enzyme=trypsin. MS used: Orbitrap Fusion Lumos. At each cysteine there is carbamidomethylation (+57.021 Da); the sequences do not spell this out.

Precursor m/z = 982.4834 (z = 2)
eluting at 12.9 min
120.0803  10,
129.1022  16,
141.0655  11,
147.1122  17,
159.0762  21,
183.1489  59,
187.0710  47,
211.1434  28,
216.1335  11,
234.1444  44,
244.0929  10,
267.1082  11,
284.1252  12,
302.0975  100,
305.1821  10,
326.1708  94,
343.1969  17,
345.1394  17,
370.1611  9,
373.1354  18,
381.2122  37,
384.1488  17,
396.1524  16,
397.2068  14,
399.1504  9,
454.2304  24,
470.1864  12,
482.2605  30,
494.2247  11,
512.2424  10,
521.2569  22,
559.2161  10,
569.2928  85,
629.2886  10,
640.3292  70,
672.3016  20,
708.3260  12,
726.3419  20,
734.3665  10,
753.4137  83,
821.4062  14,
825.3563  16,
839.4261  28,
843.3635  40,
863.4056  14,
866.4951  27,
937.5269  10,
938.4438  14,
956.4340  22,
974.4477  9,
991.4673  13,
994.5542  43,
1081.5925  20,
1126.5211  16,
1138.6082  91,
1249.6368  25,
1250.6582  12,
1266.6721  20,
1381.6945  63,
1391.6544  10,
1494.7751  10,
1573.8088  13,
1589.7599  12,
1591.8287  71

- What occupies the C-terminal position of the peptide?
  The residue is lysine (K).

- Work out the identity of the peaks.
  120.0803 (F immonium), 129.1022 (y1-H2O), 147.1122 (y1), 159.0762 (a2), 183.1489 (int. PL-CO), 187.0710 (b2), 211.1434 (int. PL), 216.1335 (y2-H2O), 234.1444 (y2), 244.0929 (int. DQ), 284.1252 (int. DAP), 302.0975 (b3), 326.1708 (int. PLD), 345.1394 (a4), 373.1354 (b4), 381.2122 (y3), 397.2068 (int. DAPL), 454.2304 (int. PLDQ), 470.1864 (b5), 482.2605 (y4), 569.2928 (y5), 640.3292 (y6), 753.4137 (y7), 866.4951 (y8), 937.5269 (y9), 994.5542 (y10), 1081.5925 (y11), 1138.6082 (y12), 1249.6368 (y13-NH3), 1266.6721 (y13), 1381.6945 (y14), 1494.7751 (y15), 1573.8088 (y16-H2O), 1591.8287 (y16)

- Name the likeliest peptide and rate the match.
  GEDAPLDQGSGAILASTFSK, probability 0.99

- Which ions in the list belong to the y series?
  y1, y2, y3, y4, y5, y6, y7, y8, y9, y10, y11, y12, y13, y14, y15 and y16.

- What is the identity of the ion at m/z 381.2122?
  m/z 381.2122 is identified as y3, representing the last 3 residues (FSK), charge 1+.

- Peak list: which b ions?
  b2, b3, b4 and b5.